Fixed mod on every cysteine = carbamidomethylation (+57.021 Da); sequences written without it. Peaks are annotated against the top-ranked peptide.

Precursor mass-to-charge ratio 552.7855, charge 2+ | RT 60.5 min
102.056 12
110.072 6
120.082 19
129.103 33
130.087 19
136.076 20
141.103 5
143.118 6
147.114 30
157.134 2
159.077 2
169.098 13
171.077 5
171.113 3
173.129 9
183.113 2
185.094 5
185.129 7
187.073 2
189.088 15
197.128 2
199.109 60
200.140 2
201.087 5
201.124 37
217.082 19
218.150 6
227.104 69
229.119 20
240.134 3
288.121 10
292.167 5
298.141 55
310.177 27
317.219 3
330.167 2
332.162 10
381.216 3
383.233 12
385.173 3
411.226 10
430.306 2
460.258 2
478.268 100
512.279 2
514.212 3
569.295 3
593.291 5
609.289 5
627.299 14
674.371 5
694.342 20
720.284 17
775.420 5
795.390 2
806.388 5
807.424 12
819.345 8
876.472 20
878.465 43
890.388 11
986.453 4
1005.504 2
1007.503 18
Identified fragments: 147.11: y1 +K | 310.18: y2 +Y | 381.22: y3 +A | 478.27: y4 +P | 593.29: y5 +D | 694.34: y6 +T | 807.42: y7 +I | 878.47: y8 +A | 1007.50: y9 +E | 227.10: b2 +PE | 298.14: b3 +A | 411.23: b4 +I | 512.28: b5 +T | 627.30: b6 +D | 795.39: b8 +PA | 129.10: y1-H2O | 130.09: y1-NH3 | 292.17: y2-H2O | 460.26: y4-H2O | 609.29: b6-H2O | 199.11: a2 | 383.23: a4 | 141.10: int(PA-CO) | 157.13: int(AI-CO) | 169.10: int(PA) | 185.13: int(AI) | 189.09: int(TD-CO) | 201.09: int(EA) | 217.08: int(TD) | 330.17: int(ITD) | 332.16: int(PAY) | 385.17: int(TDPA) | 102.06: Imm-E | 136.08: Imm-Y
Likeliest peptide: PEAITDPAYK (confident)
PTMs: none; Formula: C50H77N11O17; Calculated mass: 1103.5499 Da; Mass error: +5.9 ppm; Explained intensity: 74%; Source protein: Carbamoyl-phosphate synthase [ammonia], mitochondrial (CPS1, P31327); Taxon: Homo sapiens; Measured neutral mass: 1103.556 Da

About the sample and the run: The sample originates from Homo sapiens. Sample details: method: Q Exactive, LC-MS/MS. The data were collected using HCD fragmentation.